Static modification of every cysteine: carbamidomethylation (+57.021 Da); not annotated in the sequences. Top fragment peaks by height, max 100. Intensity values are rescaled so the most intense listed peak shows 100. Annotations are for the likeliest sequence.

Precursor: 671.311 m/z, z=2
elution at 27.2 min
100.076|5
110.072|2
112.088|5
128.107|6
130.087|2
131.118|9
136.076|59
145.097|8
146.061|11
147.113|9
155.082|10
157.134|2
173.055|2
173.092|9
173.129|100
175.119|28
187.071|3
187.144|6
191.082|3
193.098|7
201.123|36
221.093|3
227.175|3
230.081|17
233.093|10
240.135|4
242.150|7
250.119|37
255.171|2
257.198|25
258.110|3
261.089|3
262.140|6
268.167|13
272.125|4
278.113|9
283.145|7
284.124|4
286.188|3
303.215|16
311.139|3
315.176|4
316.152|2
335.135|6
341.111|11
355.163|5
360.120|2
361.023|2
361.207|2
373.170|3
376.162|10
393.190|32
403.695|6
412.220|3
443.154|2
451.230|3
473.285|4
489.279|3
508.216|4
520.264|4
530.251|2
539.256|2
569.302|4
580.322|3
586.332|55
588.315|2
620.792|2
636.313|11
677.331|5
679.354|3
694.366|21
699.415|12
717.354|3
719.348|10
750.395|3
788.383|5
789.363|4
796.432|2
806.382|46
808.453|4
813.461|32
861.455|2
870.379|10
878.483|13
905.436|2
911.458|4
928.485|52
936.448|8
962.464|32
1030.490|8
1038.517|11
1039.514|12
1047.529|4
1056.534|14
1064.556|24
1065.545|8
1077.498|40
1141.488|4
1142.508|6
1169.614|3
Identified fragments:
m/z 175.119: y1
m/z 393.190: y2
m/z 508.216: y3
m/z 636.313: y4
m/z 870.379: y6
m/z 1141.488: y9
m/z 620.792: y10^2
m/z 201.123: b2
m/z 316.152: b3
m/z 373.170: b4
m/z 376.162: y2-NH3
m/z 719.348: y5-CH4SO
m/z 806.382: y6-CH4SO
m/z 1077.498: y9-CH4SO
m/z 355.163: b4-H2O
m/z 173.129: a2
m/z 272.125: int VDG
m/z 112.088: imm. R-NH3
Match: TVDGVSM[+15.9949]KDW[+31.9898]R
ID confidence: 90%
Monoisotopic mass: 1340.6031 Da
Explained intensity: 32%
Bonds covered: 9 of 10
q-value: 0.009
Protein match: Glyceraldehyde-3-phosphate dehydrogenase (HMPREF9195_01187, A0AA87NQA6)
Position in protein: 199-209
Measured neutral mass: 1340.607 Da
Residues whose order the peaks leave open: S6-M7

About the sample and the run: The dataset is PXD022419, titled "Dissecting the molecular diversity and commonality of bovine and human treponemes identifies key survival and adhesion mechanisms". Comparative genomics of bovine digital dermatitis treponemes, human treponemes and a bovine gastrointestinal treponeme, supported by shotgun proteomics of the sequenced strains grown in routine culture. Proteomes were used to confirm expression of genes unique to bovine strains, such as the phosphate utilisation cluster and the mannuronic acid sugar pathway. Experimental condition: organism: Treponema sp. T19; material: cell pellet. Digestion was done with trypsin. The experiment used Q Exactive as its mass spectrometer.